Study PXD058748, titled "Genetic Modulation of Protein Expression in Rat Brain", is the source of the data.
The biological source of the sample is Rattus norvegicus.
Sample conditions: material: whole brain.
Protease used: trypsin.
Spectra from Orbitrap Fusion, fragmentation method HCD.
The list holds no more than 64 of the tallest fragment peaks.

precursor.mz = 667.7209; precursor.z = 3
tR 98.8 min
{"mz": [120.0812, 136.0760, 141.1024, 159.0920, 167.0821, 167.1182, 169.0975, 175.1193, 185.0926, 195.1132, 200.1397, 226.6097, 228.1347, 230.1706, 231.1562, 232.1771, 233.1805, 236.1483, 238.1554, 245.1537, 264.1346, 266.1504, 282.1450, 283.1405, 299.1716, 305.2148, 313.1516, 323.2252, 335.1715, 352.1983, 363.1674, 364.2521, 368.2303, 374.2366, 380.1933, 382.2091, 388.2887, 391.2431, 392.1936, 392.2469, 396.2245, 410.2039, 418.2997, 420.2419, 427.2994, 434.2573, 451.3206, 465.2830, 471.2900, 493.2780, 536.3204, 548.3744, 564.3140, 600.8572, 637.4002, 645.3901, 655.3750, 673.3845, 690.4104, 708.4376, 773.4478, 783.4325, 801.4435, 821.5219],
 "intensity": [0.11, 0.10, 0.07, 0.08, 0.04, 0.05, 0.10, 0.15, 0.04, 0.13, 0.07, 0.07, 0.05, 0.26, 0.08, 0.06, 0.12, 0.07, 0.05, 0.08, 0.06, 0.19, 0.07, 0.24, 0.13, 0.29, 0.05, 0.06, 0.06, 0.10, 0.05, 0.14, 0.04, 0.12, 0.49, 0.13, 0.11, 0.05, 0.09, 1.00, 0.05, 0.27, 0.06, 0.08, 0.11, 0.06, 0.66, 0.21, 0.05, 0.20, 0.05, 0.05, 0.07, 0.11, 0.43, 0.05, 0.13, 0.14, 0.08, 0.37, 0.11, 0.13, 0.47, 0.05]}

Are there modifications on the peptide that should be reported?
Yes, specifically a TMTpro tag on the N-terminus and a TMTpro tag on K13.

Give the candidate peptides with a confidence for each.
#1 [TMTpro]-SPPSQPPANIAWK[TMTpro], firm

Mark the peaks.
141.1024  internal PA-CO
159.0920  imm. W
167.0821  internal PS-H2O
167.1182  internal PP-CO
169.0975  internal PA
185.0926  internal PS
195.1132  internal PP
200.1397  internal NI-CO
228.1347  internal NI
264.1346  internal PPS-H2O
266.1504  internal PPA
282.1450  internal PPS
283.1405  internal PAN
299.1716  internal ANI
305.2148  whole tag
313.1516  internal PSQ
364.2521  a1
380.1933  internal PPAN
392.2469  b1
396.2245  internal PANI
410.2039  internal PPSQ
451.3206  y1
471.2900  b2-H2O
493.2780  internal PPANI
564.3140  internal PPANIA
600.8572  y8²⁺
637.4002  y2
645.3901  a4
655.3750  b4-H2O
673.3845  b4
708.4376  y3
773.4478  a5
783.4325  b5-H2O
801.4435  b5
821.5219  y4